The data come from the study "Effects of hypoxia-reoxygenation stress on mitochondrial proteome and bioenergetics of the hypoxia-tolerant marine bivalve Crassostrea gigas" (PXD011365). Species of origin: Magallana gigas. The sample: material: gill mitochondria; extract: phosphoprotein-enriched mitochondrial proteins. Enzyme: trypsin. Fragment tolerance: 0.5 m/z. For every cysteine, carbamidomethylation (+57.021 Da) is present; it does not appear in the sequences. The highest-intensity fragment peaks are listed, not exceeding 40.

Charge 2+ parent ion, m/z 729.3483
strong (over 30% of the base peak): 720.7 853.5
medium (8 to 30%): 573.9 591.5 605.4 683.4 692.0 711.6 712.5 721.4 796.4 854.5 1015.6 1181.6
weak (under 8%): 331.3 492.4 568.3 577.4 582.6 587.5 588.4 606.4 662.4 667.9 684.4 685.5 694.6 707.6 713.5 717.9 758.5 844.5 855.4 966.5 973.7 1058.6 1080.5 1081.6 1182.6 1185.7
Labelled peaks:
* 492.4 = b4
* 568.3 = y4
* 577.4 = a5
* 587.5 = b5-H2O
* 588.4 = b5-NH3
* 591.5 = y10²⁺
* 605.4 = b5
* 606.4 = b5 isotope
* 662.4 = b6
* 683.4 = y5
* 684.4 = y5 isotope
* 720.7 = precursor-H2O²⁺
* 758.5 = b7-NH3
* 796.4 = y6
* 853.5 = y7
* 854.5 = y7 isotope
* 966.5 = y8
* 1080.5 = y9
* 1081.6 = y9 isotope
* 1181.6 = y10
* 1182.6 = y10 isotope
ID: IYTNLGLDYDDR 0.99
Mods: none
Theoretical neutral mass: 1456.6834 Da
Precursor error: -0.9 ppm
Backbone bonds with an ion: 7 of 11
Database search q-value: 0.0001
Observed mass: 1456.682 Da